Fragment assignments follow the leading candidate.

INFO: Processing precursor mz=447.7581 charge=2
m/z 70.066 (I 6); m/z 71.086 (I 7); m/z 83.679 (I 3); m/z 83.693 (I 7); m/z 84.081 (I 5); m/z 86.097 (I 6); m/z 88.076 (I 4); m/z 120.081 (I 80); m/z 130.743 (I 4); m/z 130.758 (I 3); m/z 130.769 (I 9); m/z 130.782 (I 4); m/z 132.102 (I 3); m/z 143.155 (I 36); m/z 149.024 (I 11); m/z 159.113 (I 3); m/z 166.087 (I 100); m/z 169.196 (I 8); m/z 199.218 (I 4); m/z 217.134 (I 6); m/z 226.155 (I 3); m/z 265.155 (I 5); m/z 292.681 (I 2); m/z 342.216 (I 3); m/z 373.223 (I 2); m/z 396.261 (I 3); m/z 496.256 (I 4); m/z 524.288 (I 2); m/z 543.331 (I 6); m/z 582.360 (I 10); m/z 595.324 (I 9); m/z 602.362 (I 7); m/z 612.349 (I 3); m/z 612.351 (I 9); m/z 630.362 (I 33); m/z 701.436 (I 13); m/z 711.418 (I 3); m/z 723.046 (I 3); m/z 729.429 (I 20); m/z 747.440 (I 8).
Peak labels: 70.066 imm. P | 84.081 imm. K-NH3 | 120.081 imm. F | 166.087 y1 | 217.134 a2 | 226.155 internal PK | 265.155 y2 | 373.223 b3 | 396.261 internal PKAV | 543.331 b5 | 582.360 internal PKAVSV | 602.362 a6 | 612.351 b6-H2O | 630.362 b6 | 701.436 a7 | 711.418 b7-H2O | 729.429 b7 | 747.440 y7
Assignment: FPKAVSVF (prob. 99%)
Modifications: none; Elemental formula: C45H67N9O10; Calculated monoisotopic mass: 893.5011 Da; Precursor error: +0.6 ppm; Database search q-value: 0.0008; Observed mass: 893.502 Da

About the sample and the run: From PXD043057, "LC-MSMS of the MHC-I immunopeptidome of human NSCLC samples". The sample was taken from Homo sapiens. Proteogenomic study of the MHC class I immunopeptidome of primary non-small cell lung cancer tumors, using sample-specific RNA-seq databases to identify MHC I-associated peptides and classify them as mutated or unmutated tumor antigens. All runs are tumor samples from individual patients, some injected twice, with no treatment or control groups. Conditions of this sample: material: lung tumor tissue; clinical group: non-small cell lung carcinoma; extract: MHC class I immunoprecipitation (W6/32), eluted peptides. The experiment did not involve protease digestion of the sample. Analysis was carried out on orbitrap.